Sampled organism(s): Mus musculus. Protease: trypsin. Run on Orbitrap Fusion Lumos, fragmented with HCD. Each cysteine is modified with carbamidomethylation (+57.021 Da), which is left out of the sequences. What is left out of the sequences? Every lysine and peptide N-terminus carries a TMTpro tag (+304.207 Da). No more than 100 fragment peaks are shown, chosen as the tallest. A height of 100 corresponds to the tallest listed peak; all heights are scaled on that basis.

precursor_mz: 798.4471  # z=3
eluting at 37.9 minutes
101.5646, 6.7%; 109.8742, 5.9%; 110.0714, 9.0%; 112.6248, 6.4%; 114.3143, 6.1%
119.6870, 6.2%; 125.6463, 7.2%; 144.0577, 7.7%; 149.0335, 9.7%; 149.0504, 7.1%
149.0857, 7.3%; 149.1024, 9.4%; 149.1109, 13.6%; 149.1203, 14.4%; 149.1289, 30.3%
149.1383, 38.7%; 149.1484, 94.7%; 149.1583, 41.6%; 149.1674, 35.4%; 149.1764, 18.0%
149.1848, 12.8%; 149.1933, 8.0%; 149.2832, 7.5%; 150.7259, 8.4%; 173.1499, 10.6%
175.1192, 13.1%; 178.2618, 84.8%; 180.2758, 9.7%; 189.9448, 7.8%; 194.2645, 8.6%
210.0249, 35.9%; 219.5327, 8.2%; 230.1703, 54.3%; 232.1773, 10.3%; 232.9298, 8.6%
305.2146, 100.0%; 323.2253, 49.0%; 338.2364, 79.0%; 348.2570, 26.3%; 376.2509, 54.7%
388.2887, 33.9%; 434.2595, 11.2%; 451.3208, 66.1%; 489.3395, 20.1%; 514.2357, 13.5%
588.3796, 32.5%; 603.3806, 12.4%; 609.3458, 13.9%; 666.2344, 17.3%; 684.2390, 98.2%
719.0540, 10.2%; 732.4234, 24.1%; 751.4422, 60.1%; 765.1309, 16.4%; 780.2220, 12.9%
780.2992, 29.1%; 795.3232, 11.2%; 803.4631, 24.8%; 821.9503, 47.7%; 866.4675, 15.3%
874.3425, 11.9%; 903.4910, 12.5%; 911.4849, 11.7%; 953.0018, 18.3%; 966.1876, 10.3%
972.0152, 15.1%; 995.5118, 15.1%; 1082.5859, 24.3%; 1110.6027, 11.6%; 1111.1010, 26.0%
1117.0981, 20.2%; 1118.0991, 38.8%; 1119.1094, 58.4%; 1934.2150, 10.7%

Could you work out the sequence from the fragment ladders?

The precursor, m/z 798.4471 with charge state 3+, has neutral mass 2392.319 Da.

Here is the y series, read from the C-terminus and starting from water plus a proton (19.018):
y1 451.3208: +432.3030 = K(+304.21)
y2 588.3796: +137.0588 = H
y3 751.4422: +163.0626 = Y
y4 866.4675: +115.0253 = D
y5 995.5118: +129.0443 = E
Gap between the last y ion and the whole peptide (MH+): 1397.81 = an unresolved gap

Series: b; read from: N-terminus; start: a proton (1.007):
b1 376.2509: +375.2436 = A with the terminal +304.21
b2 489.3395: +113.0886 = L/I
b3 603.3806: +114.0411 = N
b4 732.4234: +129.0428 = E
b5 803.4631: +71.0397 = A

The complement of y 995.5118 lies 595.36 from b 803.4631: a gap that could be K(+304.21) + Y

So far the sequence reads ALNEA{595.36}EDYHK, with masses in place of the unread parts. I and L are not distinguished.

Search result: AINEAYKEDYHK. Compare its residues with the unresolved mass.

Gap 595.36 -> YK[TMTpro] (595.365)
The whole peptide comes to 2392.321 Da, against 2392.319 measured.

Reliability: confident, 99%
Peaks accounted for:
  110.0714 imm(H)
  305.2146 whole tag
  348.2570 a1
  376.2509 b1
  451.3208 y1
  489.3395 b2
  588.3796 y2
  603.3806 b3
  732.4234 b4
  751.4422 y3
  803.4631 b5
  821.9503 b9^2+
  866.4675 y4
  903.4910 b10^2+
  953.0018 y10^2+
  972.0152 b11^2+
  995.5118 y5